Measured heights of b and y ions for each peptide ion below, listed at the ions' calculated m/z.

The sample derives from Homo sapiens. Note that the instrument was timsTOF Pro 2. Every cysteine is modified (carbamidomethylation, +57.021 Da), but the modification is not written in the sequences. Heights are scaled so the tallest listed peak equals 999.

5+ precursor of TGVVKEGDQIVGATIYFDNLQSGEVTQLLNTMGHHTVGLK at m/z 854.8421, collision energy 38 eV
357.213 98 b4
416.287 353 y4
457.733 372 b9++
514.275 519 b10++
517.334 127 y5
563.809 539 b11++
592.320 450 b12++
597.806 617 y11++
614.351 127 b6
627.838 813 b13++
654.348 607 y12++
678.362 539 b14++
710.890 196 y13++
734.904 421 b15++
786.399 392 b8
791.452 98 y7
816.436 255 b16++
825.443 196 y15++
848.474 245 y8
874.977 392 y16++
914.458 881 b9
939.499 313 y17++
968.009 999 y18++
979.514 98 y9
1004.505 696 b19++
1011.526 304 y19++
1027.542 421 b10
1075.555 235 y20++
1080.562 598 y10
1126.610 264 b11
1132.097 235 y21++
1189.118 215 y22++
1194.605 421 y11
1246.632 705 y23++
1254.669 235 b13
1320.166 264 y24++
1401.698 255 y25++

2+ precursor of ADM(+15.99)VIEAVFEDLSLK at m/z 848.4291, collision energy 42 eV
334.107 468 b3
347.229 569 y3
433.175 999 b4
460.313 240 y4
546.259 158 b5
575.340 253 y5
675.302 63 b6
704.383 405 y6
746.339 291 b7
845.407 278 b8
851.451 303 y7
950.519 158 y8
1021.556 405 y9
1150.599 322 y10
1263.683 430 y11
1362.751 164 y12

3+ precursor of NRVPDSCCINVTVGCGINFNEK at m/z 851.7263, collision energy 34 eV
271.151 393 b2
370.220 375 b3
390.198 568 y3
491.227 643 y8++
495.200 244 b8++
519.737 281 y9++
537.267 387 y4
551.742 575 b9++
569.271 162 y10++
582.299 275 b5
608.763 787 b10++
619.795 606 y11++
651.310 393 y5
658.298 955 b11++
669.330 293 y12++
669.331 94 b6
708.822 306 b12++
758.356 481 b13++
764.394 156 y6
786.867 62 b14++
821.415 468 y7
829.362 250 b7
866.882 150 b15++
895.393 331 b16++
942.924 269 y16++
981.446 150 y8
989.393 325 b8
1038.467 999 y9
1082.490 150 b19++
1092.480 219 y19++
1102.477 256 b9
1137.536 337 y10
1139.512 293 b20++
1216.520 206 b10
1238.583 456 y11
1315.588 400 b11
1337.652 156 y12
1416.636 144 b12
1451.695 69 y13
1572.726 62 b14

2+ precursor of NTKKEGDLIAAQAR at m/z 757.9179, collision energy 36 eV
344.193 999 b3
445.252 437 y4
472.288 749 b4
516.289 421 y5
601.330 843 b5
629.373 390 y6
658.352 390 b6
742.457 390 y7
773.379 156 b7
857.484 359 y8
914.505 375 y9
999.547 156 b9
1043.548 390 y10
1171.643 718 y11
1340.717 156 b13

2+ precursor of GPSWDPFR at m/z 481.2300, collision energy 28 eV
242.114 447 b3
419.240 999 y3
534.267 579 y4
640.273 421 b6
720.346 315 y5
807.378 526 y6